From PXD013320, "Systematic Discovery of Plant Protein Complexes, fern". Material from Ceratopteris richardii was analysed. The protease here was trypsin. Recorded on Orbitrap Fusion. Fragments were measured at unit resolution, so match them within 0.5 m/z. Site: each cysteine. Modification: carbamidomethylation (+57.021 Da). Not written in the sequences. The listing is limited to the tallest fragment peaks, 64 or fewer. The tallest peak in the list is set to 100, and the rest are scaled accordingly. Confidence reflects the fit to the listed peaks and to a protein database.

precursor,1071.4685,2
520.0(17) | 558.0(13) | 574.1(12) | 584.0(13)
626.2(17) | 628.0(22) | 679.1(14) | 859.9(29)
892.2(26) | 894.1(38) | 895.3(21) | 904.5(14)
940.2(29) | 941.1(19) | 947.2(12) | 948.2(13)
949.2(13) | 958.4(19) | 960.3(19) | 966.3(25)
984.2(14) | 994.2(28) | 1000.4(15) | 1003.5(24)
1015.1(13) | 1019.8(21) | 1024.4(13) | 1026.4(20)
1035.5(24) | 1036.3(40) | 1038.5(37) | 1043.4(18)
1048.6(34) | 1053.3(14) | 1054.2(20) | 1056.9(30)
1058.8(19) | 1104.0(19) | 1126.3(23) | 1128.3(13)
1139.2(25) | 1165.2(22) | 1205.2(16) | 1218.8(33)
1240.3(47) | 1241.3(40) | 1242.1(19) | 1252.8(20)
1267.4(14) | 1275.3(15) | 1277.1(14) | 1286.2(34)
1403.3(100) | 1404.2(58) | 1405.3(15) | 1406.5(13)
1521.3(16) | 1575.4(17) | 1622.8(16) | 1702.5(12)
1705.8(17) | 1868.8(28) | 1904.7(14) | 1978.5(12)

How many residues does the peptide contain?
Its length is 18 residues.

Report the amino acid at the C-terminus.
Lysine, K.

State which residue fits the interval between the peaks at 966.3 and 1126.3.
The two peaks differ by 160.0; this matches cysteine (C) with carbamidomethylation, residue mass 160.0.

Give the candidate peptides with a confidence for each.
FYEEGIYNCAGCGTPLYK
Probability correct: 99%

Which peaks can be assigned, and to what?
y4: 520.0
y8: 895.3
y9: 966.3
y10: 1126.3
y11: 1240.3
y12: 1403.3
b13: 1521.3
b11-H2O: 1286.2
b17-NH3: 1978.5
b15-NH3 or y15: 1702.5
y11 13C: 1241.3
y12 13C: 1404.2

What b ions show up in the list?
b13.

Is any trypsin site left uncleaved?
None were missed.

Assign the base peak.
m/z 1403.3 represents y12, namely the last 12 residues (YNCAGCGTPLYK), charge 1+.

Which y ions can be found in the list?
y4, y8, y9, y10, y11 and y12.